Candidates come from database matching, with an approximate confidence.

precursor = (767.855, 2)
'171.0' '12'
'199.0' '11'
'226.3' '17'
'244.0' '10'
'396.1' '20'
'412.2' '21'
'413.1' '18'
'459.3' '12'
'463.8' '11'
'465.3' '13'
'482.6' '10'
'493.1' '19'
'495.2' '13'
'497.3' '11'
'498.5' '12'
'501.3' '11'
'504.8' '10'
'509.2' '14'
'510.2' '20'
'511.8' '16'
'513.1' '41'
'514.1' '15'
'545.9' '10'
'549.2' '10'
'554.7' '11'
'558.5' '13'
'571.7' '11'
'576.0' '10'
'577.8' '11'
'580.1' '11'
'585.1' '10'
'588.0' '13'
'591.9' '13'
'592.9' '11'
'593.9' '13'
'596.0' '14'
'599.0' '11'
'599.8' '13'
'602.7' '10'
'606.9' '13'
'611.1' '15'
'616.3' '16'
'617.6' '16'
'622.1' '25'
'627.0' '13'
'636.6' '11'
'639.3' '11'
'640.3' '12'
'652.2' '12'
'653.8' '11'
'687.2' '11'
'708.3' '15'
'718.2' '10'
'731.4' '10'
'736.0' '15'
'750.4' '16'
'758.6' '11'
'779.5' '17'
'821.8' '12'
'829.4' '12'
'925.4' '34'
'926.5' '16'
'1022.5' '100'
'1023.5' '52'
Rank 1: TPQADPPPDGEDAPK
P(correct): 90%
Calculated mass: 1533.6947 Da; Share of listed intensity explained: 36%; Backbone bonds with an ion: 6 of 14; Protein match: Temperature-induced lipocalin (TIL', Q38JE1); Location: 157-171; Species: Solanum lycopersicum
Matched peaks: y10+ at 1022.5 | y10+ isotope at 1023.5 | b5+ at 513.1 | y9+ at 925.4 | y4-H2O+ at 412.2 | y6+ at 616.3 | y10++ at 511.8 | y9+ isotope at 926.5 | b5+ isotope at 514.1 | b5-H2O+ at 495.2 | a2+ at 171.0 | b2+ at 199.0 | y7+ at 731.4 | y2+ at 244.0

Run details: The sample originates from Solanum lycopersicum. Plastoglobules isolated by sucrose gradient flotation, acetone precipitated, miST digestion with LysC/trypsin, SCX cleanup, nanoLC-MS/MS on Orbitrap Exploris 480. Sample conditions: strain: Micro-Tom; material: fruit plastoglobules. Proteolysis was carried out with trypsin. The experiment used Orbitrap Exploris 480 as its mass spectrometer. Fragment masses are of low resolution, good to about 0.5 m/z.